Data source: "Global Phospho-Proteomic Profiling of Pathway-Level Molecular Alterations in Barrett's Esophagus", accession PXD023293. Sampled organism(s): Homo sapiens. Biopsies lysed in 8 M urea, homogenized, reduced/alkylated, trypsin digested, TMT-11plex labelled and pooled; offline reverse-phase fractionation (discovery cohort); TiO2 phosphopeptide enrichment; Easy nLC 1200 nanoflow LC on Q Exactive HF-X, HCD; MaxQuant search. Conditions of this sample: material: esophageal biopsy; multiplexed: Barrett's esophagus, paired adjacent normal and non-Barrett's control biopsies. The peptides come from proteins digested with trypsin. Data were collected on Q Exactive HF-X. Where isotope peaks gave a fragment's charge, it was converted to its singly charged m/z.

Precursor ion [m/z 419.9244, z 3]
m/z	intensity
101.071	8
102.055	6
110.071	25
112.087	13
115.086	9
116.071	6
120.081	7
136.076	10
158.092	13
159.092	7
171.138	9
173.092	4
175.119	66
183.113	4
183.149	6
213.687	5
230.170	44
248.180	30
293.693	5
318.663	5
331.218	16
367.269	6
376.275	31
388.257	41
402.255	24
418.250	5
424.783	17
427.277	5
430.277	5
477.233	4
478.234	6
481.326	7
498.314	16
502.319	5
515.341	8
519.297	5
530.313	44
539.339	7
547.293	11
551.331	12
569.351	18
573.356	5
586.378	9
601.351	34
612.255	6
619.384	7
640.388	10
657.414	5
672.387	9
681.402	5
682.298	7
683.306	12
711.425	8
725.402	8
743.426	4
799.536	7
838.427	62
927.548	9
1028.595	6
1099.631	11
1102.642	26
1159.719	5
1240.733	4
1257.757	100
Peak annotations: {"y1 +R": 175.119, "y4 +ALR": 515.341, "y5 +A": 586.378, "y5^2": 293.693, "y6 +A": 657.414, "b1 +[+229.1629]-T": 331.218, "b2 +A": 402.255, "b3 +Q": 530.313, "b4 +A": 601.351, "b5 +A": 672.387, "b6 +A": 743.426, "b8 +AL": 927.548, "y1-NH3": 158.092, "y3-NH3": 427.277, "y4-NH3": 498.314, "y5-NH3": 569.351, "y6-NH3": 640.388, "y7-NH3": 711.425, "a3": 502.319, "a4": 573.356, "parent": 1257.757, "immonium Q": 101.071, "immonium R-NH3": 112.087, "intact tag": 230.170}
Hits:
1. [+229.1629]-TAQAAAALRR - confident, 99%
Calculated mass: 1256.7516 Da
Precursor mass error: -0.2 ppm
Share of listed intensity explained: 51%
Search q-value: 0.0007
Species: Homo sapiens
Measured neutral mass: 1256.751 Da
Order taken from the database: A7-L8